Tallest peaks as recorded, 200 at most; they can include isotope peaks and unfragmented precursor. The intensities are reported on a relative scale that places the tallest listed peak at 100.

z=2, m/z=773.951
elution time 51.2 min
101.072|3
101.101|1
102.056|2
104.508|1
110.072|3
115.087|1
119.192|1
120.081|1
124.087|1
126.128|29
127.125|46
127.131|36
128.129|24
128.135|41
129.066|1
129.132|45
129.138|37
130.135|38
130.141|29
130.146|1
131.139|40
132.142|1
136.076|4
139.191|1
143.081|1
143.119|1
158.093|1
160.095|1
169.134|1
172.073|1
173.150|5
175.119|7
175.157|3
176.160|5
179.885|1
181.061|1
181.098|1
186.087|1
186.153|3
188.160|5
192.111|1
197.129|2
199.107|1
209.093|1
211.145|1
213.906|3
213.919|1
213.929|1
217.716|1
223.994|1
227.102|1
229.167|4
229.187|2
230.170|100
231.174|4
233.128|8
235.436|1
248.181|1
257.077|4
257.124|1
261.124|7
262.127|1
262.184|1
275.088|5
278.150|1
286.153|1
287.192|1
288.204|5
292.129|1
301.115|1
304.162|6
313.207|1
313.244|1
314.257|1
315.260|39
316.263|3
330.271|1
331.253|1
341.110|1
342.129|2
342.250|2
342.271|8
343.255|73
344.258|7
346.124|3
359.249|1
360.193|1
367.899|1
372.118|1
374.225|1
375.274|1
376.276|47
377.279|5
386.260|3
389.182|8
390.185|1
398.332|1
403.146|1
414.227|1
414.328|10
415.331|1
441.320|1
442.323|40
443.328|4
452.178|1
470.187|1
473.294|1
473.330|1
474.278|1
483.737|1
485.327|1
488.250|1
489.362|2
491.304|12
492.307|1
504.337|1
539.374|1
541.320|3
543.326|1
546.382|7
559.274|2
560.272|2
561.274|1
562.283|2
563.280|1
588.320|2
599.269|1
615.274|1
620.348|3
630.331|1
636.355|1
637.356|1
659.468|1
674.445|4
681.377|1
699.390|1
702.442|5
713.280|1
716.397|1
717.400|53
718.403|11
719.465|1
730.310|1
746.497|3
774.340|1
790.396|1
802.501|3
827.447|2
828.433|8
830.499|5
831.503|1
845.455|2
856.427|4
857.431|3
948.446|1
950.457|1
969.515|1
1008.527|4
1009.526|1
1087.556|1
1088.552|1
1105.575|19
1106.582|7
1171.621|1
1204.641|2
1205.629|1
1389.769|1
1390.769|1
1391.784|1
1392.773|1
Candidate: [+229.1629]-IVPYQPEDK[+229.1629] (confident)
Modified residues: a TMT 6/10/11-plex tag on the N-terminus and a TMT 6/10/11-plex tag on K9 | Formula: C66[13C]8H117N13[15N]2O20 | Cleavages seen: 8 of 8 | Protein's organism: Mus musculus
Peak labels: tag ion = 230.17; b1 = 343.26; y4 = 717.40; y1 = 376.28; reporter ion = 127.13; reporter ion = 129.13; reporter ion = 128.14; reporter ion = 131.14; b2 = 442.32; a1 = 315.26; reporter ion = 130.14; reporter ion = 129.14; reporter ion = 127.13; reporter ion = 126.13; reporter ion = 130.14; reporter ion = 128.13; y7 = 1105.58; y2 = 491.30; y4 isotope = 718.40; a2 = 414.33; int. PY-CO = 233.13; int. PYQ = 389.18; y5-NH3 = 828.43; b1 isotope = 344.26; y7 isotope = 1106.58; int. PY = 261.12; y1 isotope = 377.28; b4 = 702.44; b5 = 830.50; b2 isotope = 443.33; immonium Y = 136.08; tag ion isotope = 231.17; y6 = 1008.53; a4 = 674.45; a5 = 802.50; y3 = 620.35; immonium Q = 101.07; a1 isotope = 316.26; int. VP = 197.13; immonium E = 102.06; y5 = 845.46; y8 = 1204.64; y5-H2O = 827.45; int. PED = 342.13; y1-NH3 = 359.25; y7-NH3 = 1088.55; int. VPYQ = 488.25; int. VP-CO = 169.13; y4-H2O = 699.39; y5-H2O(2+) = 414.23; int. PE = 227.10; int. PY isotope = 262.13; int. PE-H2O = 209.09; int. YQ = 292.13; b5 isotope = 831.50; int. PYQ isotope = 390.19; int. QPED = 470.19; y2 isotope = 492.31; y2-H2O = 473.29; b8 = 1171.62; int. PYQPED = 730.31; int. PE-CO = 199.11; b3 = 539.37; y7-H2O = 1087.56; int. PYQPE = 615.27; a2 isotope = 415.33; reporter ion isotope = 132.14; y2-NH3 = 474.28; y6 isotope = 1009.53; reporter ion = 130.15; int. VPY = 360.19

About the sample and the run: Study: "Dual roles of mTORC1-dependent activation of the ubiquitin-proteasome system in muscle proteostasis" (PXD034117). Biological source: Mus musculus. Experimental condition: material: skeletal muscle. Protein cleavage by trypsin. These spectra were measured on Q Exactive HF.